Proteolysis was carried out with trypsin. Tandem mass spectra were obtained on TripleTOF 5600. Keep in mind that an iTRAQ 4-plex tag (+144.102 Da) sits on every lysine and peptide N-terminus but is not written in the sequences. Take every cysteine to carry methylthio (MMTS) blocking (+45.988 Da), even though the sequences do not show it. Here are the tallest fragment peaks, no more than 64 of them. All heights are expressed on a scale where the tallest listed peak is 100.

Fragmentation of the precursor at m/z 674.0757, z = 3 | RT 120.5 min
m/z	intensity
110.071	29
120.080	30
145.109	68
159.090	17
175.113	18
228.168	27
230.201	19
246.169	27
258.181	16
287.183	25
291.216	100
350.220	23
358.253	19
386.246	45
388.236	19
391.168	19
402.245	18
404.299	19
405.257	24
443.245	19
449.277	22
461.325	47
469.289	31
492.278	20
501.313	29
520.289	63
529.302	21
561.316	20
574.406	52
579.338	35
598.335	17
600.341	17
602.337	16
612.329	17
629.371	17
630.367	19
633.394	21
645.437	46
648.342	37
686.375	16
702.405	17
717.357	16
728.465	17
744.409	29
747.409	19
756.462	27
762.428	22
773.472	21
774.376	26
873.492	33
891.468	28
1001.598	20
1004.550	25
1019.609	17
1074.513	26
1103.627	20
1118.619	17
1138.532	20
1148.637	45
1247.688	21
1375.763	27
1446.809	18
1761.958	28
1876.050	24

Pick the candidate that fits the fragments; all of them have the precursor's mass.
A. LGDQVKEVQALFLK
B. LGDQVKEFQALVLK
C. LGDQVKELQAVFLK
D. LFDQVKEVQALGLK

The answer is LFDQVKEVQALGLK, option D. Matched b and y ions by option: 3 for A, 2 for B, 2 for C and 15 for D.

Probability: 99%
Peaks accounted for: 120.080: immonium F, 145.109: tag ion, 230.201: a1, 291.216: y1, 404.299: y2, 405.257: b2, 461.325: y3, 501.313: y8++, 520.289: b3, 574.406: y4, 629.371: QVKE internal, 645.437: y5, 648.342: b4, 747.409: b5, 756.462: y6-NH3, 873.492: y13-NH3++, 1001.598: y8, 1019.609: b6, 1148.637: b7, 1375.763: b9, 1446.809: b10